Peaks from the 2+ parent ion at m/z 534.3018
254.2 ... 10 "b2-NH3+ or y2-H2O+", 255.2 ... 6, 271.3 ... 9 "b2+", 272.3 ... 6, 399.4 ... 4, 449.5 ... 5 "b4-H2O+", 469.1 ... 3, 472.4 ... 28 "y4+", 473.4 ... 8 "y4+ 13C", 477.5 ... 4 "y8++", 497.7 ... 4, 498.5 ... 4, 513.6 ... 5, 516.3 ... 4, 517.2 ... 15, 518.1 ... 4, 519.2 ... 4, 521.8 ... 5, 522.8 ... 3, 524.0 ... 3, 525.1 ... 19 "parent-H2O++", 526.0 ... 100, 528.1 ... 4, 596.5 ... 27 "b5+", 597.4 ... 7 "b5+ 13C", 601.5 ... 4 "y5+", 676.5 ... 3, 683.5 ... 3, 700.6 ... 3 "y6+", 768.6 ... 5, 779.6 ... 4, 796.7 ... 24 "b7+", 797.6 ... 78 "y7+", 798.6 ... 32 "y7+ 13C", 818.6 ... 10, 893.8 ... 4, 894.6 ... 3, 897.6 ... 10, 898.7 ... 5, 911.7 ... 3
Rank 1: NRPVESLPR (99%)
Mods: none
Elemental formula: C45H78N16O14
Error: +0.7 ppm
Intensity explained: 54%
Precursor neutral mass: 1066.589 Da
Order not fixed by the main ion series: S6-L7, P8-R9

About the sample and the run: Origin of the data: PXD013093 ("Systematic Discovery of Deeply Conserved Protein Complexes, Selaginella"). The sample material stems from Selaginella moellendorffii. The sample: run type: fraction series; material: green tissue; extract: native protein extract, size exclusion chromatography; fraction: SEC fraction 03. enzyme=trypsin. Instrument | Orbitrap Fusion Lumos. Fragment m/z values are accurate only to about 0.5.